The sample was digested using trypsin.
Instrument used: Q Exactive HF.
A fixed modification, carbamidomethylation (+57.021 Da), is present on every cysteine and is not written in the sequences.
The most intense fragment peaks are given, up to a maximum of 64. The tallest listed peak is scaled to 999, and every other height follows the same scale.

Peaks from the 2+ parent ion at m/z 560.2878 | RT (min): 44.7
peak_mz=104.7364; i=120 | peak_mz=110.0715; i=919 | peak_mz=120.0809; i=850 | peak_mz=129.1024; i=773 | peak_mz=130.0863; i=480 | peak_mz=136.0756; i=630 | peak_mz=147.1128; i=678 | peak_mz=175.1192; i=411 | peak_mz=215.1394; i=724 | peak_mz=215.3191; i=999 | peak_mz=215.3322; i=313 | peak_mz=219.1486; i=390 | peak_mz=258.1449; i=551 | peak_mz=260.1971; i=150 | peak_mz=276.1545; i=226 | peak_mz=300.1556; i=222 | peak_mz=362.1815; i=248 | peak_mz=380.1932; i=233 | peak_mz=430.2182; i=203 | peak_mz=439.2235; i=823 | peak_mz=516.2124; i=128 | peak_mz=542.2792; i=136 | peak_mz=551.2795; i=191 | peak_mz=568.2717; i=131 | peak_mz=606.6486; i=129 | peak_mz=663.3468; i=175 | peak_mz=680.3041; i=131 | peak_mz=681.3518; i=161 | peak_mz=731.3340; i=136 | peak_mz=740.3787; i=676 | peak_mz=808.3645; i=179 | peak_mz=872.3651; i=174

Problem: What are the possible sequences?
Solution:
* EIHTSLYEK (very high, 98%)

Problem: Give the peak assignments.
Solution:
y1	147.1128
y2	276.1545
y3	439.2235
y6	740.3787
b3	380.1932
b5	568.2717
b6	681.3518
y1-H2O	129.1024
y1-NH3	130.0863
y2-H2O	258.1449
y7-H2O^2+	430.2182
b3-H2O	362.1815
b6-H2O	663.3468
a2	215.1394
precursor-H2O^2+	551.2795
immonium H	110.0715
immonium Y	136.0756

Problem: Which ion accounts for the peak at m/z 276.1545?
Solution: The ion y2 accounts for m/z 276.1545: the last 2 residues (EK), charge 1+.

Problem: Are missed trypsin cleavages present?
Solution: It has none.